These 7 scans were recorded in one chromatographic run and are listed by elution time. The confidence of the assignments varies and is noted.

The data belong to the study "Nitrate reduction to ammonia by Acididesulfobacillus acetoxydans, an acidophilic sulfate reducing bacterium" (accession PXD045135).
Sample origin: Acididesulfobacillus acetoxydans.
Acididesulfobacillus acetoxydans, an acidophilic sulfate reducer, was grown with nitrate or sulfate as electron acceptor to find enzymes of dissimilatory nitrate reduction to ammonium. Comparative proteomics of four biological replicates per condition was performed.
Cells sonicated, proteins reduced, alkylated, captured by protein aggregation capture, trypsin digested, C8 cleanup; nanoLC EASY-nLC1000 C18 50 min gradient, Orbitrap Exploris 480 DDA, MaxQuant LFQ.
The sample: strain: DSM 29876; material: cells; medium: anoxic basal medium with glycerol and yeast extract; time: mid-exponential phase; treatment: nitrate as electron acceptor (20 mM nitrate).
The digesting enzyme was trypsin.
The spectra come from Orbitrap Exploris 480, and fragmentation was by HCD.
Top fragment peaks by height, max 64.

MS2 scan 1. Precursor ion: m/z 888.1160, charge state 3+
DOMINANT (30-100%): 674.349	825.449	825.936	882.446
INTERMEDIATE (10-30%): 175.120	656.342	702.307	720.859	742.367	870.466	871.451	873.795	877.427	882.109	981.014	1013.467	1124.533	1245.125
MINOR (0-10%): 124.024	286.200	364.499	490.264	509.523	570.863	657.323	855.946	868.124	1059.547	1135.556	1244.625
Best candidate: REESAEPVDLTGRPISNHEELQR
How sure: 0.90
Other possibilities: none in contention
PTMs: none
Calculated monoisotopic mass: 2661.3107 Da
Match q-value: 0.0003
Measured neutral mass: 2661.326 Da
Order taken from the database: R1-E6, P7-D9, L10-R13, P14-I15, S16-H18, E19-Q22
Fragment assignments: y1 175.120, y5-H2O 656.342, y5-NH3 657.323, y5 674.349, b6 702.307, b13^2+ 720.859, y14^2+ 825.449, b15^2+ 825.936, precursor-H2O^3+ 882.109, precursor-NH3^3+ 882.446, y17^2+ 981.014, b9 1013.467, b22^2+ 1244.625, y22-NH3^2+ 1245.125

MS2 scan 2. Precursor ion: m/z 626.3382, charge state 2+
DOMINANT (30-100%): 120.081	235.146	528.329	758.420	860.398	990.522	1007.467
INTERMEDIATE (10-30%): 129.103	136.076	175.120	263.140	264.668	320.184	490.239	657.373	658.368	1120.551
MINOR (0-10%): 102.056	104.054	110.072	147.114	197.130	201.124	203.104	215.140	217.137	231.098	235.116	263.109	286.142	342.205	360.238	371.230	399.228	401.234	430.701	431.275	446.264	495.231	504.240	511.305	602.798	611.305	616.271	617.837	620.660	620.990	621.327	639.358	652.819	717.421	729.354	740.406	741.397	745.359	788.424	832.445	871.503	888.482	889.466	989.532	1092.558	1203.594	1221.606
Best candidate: YVTGNSAIEAVK
How sure: 0.90
Other possibilities: none in contention
PTMs: none
Calculated monoisotopic mass: 1250.6507 Da
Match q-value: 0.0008
Measured neutral mass: 1250.662 Da
Order taken from the database: Y1-V2, G4-N5, S6-I8, E9-V11
Fragment assignments: imm(E) 102.056, y1-H2O 129.103, imm(Y) 136.076, y1 147.114, a2 235.146, b2 263.140, y4 446.264, y7 717.421, y9 888.482, y10 989.532
Another precursor seems to contribute: MIRQESDFLTEPAGKR (3+, m/z 626.66): y1 175.120, y3 360.238, b3 401.234, y4 431.275, y5 528.329, y6 657.373, y7 758.420, b7 860.398, y8 871.503, b8 1007.467, b9 1120.551, b10 1221.606

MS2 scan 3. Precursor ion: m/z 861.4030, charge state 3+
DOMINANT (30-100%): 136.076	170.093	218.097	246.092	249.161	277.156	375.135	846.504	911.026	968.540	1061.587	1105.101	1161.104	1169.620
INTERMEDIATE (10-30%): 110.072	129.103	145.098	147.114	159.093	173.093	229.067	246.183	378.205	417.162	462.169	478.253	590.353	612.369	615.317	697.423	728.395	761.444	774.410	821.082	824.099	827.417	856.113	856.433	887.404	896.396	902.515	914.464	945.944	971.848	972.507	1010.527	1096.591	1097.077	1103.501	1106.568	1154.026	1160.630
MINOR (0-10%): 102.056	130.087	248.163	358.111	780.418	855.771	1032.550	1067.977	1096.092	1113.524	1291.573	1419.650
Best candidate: YITAEDVGTNVQDM(+15.99)DWIHTETK
How sure: 0.90
Other possibilities: none in contention
PTMs: oxidation on M14
Calculated monoisotopic mass: 2581.1642 Da
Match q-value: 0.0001
Measured neutral mass: 2581.187 Da
Order taken from the database: Y1-I2, A4-Q12, D13-W16
Fragment assignments: imm(E) 102.056, imm(H) 110.072, y1-H2O 129.103, y1-NH3 130.087, imm(Y) 136.076, y1 147.114, imm(W) 159.093, y2 248.163, a2 249.161, b2 277.156, b3 378.205, TAED internal 417.162, y4 478.253, y5 615.317, y6 728.395, y15-NH3^2+ 887.404, b19^2+ 1103.501, y10 1291.573

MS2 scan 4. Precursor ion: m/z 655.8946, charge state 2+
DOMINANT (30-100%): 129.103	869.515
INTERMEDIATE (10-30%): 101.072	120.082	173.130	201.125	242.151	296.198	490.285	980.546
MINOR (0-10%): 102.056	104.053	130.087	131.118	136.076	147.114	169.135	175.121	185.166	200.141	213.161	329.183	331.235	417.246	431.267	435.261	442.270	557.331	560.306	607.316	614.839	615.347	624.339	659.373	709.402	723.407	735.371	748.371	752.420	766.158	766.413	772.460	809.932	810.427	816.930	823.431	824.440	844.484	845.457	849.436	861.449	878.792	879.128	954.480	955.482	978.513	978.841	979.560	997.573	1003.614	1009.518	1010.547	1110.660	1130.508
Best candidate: LSIQPLVENAVK
How sure: 0.99
Other possibilities: none in contention
PTMs: none
Calculated monoisotopic mass: 1309.7606 Da
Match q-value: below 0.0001
Measured neutral mass: 1309.775 Da
Order taken from the database: L1-S2, N9-V11
Fragment assignments: imm(Q) 101.072, imm(E) 102.056, y1-H2O 129.103, y1-NH3 130.087, y1 147.114, a2 173.130, LV-CO internal 185.166, b2 201.125, LV internal 213.161, IQ internal 242.151, b3-H2O 296.198, SIQ internal 329.183, y4 431.267, y8^2+ 435.261, b4 442.270, y9-H2O^2+ 490.285, y5 560.306, PLVENA internal 624.339, y6 659.373, y7 772.460, y8 869.515, y9-H2O 979.560, y9-NH3 980.546, y9 997.573, y10 1110.660
Another precursor seems to contribute: FDRDLTLFMDYKAAQK (3+, m/z 654.67): y4 417.246, b6 748.371, y7 823.431, b7 861.449, y8 954.480

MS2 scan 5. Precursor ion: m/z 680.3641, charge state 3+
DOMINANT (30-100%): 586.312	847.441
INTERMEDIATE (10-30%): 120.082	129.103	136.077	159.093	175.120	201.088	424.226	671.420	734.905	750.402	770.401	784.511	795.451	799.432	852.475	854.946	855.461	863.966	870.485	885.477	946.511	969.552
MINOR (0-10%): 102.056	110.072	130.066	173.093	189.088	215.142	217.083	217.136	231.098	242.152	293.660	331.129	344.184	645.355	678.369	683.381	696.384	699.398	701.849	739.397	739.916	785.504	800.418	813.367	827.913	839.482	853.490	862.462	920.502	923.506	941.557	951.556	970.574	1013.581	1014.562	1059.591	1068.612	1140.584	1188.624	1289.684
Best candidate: EALQEIDQVKWIPAWGR
How sure: 0.99
Other possibilities: none in contention
PTMs: none
Calculated monoisotopic mass: 2038.0636 Da
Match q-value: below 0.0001
Measured neutral mass: 2038.070 Da
Order taken from the database: E1-A2, L3-Q4, D7-V9, P13-G16
Fragment assignments: a1 102.056, imm(W) 159.093, a2 173.093, y1 175.120, b2 201.088, y5^2+ 293.660, b4-H2O 424.226, y5 586.312, y11^2+ 678.369, y6 699.398, y12^2+ 734.905, y13^2+ 799.432, y14-NH3^2+ 854.946, y7 885.477, y16-H2O^2+ 946.511, y8 1013.581
Another precursor seems to contribute: EIARPFVGVVNSYTELVPGHMHLR (4+, m/z 681.12): y7 847.441, b8 870.485, b9 969.552, y9 1059.591, y11 1289.684

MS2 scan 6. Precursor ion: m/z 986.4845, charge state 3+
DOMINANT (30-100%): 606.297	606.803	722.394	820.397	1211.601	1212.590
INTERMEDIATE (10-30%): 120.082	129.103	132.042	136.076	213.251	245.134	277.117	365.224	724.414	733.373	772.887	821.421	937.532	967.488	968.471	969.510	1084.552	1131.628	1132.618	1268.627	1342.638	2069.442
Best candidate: IGDVLAERDGLEFEAMPFFSPENFAR
How sure: 0.90
Other possibilities: none in contention
PTMs: none
Calculated monoisotopic mass: 2956.4065 Da
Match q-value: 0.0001
Measured neutral mass: 2956.432 Da
Order taken from the database: I1-D9, G10-E12, F13-E14, P17-F18, P21-R26
Fragment assignments: imm(F) 120.082, y10^2+ 606.297, y10^2+ M+1 606.803, y6 733.373, b14^2+ 772.887, y7 820.397, y8 967.488, b9 969.510, y10 1211.601, b12 1268.627, y11 1342.638

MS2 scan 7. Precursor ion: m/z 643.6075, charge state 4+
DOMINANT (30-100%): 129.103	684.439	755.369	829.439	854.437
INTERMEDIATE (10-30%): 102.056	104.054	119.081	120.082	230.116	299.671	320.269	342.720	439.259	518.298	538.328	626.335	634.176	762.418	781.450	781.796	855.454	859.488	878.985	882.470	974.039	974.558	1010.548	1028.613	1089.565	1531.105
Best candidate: TGRDPVEVFETALKNVMPVLEVK
How sure: 0.60
Other possibilities: another sequence or form (0.40)
Measured neutral mass: 2570.401 Da
Fragment assignments: imm(E) 102.056, imm(M) 104.054, imm(F) 120.082, y1-H2O 129.103, y6^2+ 342.720, PVLE internal 439.259, PVLEV internal 538.328, b6 626.335, y6 684.439, b7 755.369, b15^2+ 829.439, b8 854.437, y15^2+ 859.488, b16^2+ 878.985